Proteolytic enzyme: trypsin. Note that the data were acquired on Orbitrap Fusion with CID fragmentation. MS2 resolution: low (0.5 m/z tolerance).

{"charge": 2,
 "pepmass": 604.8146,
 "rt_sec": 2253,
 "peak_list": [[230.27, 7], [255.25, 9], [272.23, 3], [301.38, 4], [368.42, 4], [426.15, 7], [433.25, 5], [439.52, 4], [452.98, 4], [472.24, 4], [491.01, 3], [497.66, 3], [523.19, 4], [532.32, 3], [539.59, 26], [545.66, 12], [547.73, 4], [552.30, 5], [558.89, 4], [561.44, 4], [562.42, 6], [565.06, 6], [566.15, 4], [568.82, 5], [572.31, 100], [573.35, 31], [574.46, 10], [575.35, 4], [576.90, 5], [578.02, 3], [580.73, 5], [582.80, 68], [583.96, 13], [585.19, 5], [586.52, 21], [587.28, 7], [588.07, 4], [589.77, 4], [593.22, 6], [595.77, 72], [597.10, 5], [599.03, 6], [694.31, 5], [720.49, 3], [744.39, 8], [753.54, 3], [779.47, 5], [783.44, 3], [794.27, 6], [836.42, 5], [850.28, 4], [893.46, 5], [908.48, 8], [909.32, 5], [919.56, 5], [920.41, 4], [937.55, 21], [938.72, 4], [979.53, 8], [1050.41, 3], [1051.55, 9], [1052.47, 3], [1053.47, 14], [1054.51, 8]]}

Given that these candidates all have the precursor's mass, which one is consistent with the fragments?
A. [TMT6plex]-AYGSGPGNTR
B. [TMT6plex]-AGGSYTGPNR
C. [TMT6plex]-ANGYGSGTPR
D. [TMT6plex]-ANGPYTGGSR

The answer is C. Matched b and y fragment ions: 3 for A, 6 for B, 9 for C and 4 for D.

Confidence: 0.99
Matched peaks:
mz,ion
255.25,y2-NH3
272.23,y2
301.38,b1
472.24,b3
595.77,prec-H2O++
779.47,b6
836.42,b7
908.48,y9
909.32,y9 isotope
919.56,b8-H2O
937.55,b8
938.72,b8 isotope